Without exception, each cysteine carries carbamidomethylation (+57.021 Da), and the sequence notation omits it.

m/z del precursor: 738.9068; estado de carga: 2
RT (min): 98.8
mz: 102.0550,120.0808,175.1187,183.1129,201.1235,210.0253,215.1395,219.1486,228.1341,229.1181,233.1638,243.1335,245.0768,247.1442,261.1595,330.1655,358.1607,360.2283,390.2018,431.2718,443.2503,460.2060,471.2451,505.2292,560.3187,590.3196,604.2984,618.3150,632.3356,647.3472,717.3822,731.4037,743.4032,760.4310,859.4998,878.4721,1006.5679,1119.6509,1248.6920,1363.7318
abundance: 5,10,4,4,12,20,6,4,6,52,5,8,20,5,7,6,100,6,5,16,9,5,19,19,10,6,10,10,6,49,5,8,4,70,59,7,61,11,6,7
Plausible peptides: {"IDELFVLSEQRK": "99%"}
Molecular formula: C66H109N17O21 | Intensity explained: 90% | Bonds covered: 9 of 11 | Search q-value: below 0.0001 | Protein match: Uncharacterized protein (LtaPh_0305800, A0A640K7D3) | Measured neutral mass: 1475.799 Da | Residues the ladder does not order: Q10-K12
Ions assigned:
102.0550  imm. E
120.0808  imm. F
201.1235  a2
215.1395  int(EL-28)
219.1486  int(FV-28)
229.1181  b2
233.1638  int(LF-28)
243.1335  int(EL)
245.0768  int(DE)
247.1442  int(FV)
261.1595  int(LF)
330.1655  a3
358.1607  b3
360.2283  int(LFV)
390.2018  int(ELF)
431.2718  y3
443.2503  a4
471.2451  b4
505.2292  int(DELF)
560.3187  y4
590.3196  a5
618.3150  b5
647.3472  y5
717.3822  b6
743.4032  y6-17
760.4310  y6
859.4998  y7
1006.5679  y8
1119.6509  y9
1248.6920  y10
1363.7318  y11

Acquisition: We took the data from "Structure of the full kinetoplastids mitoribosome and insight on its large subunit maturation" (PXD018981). Organisms in this study: Leishmania tarentolae and Trypanosoma cruzi cruzi. Proteins were cut into peptides with trypsin. Setup: Q Exactive, HCD.